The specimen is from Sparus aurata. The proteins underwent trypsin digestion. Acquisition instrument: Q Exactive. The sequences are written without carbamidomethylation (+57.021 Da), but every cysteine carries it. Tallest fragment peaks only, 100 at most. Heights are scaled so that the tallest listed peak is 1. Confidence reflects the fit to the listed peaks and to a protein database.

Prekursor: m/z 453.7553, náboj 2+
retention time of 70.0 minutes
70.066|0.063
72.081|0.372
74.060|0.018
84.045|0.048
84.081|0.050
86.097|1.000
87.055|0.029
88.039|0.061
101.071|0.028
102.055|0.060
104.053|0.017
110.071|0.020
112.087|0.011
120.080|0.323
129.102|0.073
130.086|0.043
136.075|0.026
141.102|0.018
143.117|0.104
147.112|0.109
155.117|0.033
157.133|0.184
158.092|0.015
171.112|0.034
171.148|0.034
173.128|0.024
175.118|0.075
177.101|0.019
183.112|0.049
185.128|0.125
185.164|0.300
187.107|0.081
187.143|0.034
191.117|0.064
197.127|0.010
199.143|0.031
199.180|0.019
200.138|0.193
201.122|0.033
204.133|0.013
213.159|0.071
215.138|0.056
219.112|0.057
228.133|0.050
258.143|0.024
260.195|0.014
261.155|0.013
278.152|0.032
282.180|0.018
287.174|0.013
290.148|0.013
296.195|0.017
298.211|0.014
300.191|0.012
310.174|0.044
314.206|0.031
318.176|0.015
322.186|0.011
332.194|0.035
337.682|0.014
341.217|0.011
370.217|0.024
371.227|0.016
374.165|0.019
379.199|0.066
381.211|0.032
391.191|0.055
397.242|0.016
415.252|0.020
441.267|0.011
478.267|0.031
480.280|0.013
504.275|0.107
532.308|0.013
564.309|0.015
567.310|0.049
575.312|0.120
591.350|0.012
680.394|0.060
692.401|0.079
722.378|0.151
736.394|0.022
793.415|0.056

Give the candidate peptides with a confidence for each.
{"LAFALSER": "confident"}

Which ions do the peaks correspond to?
* 86.10 = imm(L/I)
* 120.08 = imm(F)
* 157.13 = a2
* 722.38 = y6
* 185.13 = b2
* 575.31 = y5
* 504.28 = y4
* 175.12 = y1
* 191.12 = int. AF-CO
* 102.06 = imm(E)
* 219.11 = int. AF
* 793.42 = y7
* 391.19 = y3
* 183.11 = int. LS-H2O
* 84.05 = imm(E-H2O)
* 332.19 = b3
* 201.12 = int. LS
* 173.13 = int. LS-CO
* 374.17 = y3-NH3
* 158.09 = y1-NH3
* 290.15 = int. AFA
* 112.09 = imm(R-NH3)

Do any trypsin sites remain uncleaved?
Missed sites: 0.